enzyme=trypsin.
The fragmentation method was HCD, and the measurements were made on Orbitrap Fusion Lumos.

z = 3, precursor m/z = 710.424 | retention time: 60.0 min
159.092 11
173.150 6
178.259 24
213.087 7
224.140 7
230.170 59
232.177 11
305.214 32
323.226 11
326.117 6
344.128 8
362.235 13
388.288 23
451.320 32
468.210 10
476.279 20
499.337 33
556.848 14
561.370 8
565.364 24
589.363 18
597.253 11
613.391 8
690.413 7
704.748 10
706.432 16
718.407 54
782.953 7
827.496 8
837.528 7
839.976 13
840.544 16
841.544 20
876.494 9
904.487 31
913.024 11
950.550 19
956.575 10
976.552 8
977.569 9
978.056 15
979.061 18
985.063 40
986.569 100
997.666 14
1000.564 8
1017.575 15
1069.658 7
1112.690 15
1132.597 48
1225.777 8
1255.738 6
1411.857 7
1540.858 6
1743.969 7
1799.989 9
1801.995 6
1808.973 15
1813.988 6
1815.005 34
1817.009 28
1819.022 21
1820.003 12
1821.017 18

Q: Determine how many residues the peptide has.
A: The peptide has 10 residues.

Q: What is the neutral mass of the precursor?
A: By the relation M = (m/z − 1.00728) × 3, M is 2128.250 Da.

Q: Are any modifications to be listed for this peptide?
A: Affirmative: a TMTpro tag on the N-terminus, a TMTpro tag on K8 and a TMTpro tag on K10.

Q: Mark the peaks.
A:
| m/z | ion |
|---|---|
| 451.320 | y1 |
| 565.364 | y2 |
| 997.666 | y3 |
| 499.337 | y3++ |
| 1112.690 | y4 |
| 556.848 | y4++ |
| 1225.777 | y5 |
| 613.391 | y5++ |
| 1411.857 | y6 |
| 706.432 | y6++ |
| 827.496 | y8++ |
| 362.235 | b1 |
| 476.279 | b2 |
| 589.363 | b3 |
| 718.407 | b4 |
| 904.487 | b5 |
| 1017.575 | b6 |
| 1132.597 | b7 |
| 782.953 | b8++ |
| 839.976 | b9++ |
| 561.370 | a3 |
| 690.413 | a4 |
| 876.494 | a5 |
| 704.748 | precursor-NH3+++ |
| 159.092 | imm W |
| 305.214 | tag ion |

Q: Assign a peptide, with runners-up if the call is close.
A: (tmtpro)-GNLEWLDK(tmtpro)NK(tmtpro) (0.99)

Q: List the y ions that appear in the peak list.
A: y1, y2, y3, y4, y5, y6 and y8.

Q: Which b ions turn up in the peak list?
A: b1, b2, b3, b4, b5, b6, b7, b8 and b9.

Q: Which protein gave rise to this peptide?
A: Vacuolar protein-sorting-associated protein 25 (Vps25, Q9CQ80), residues 85 to 94.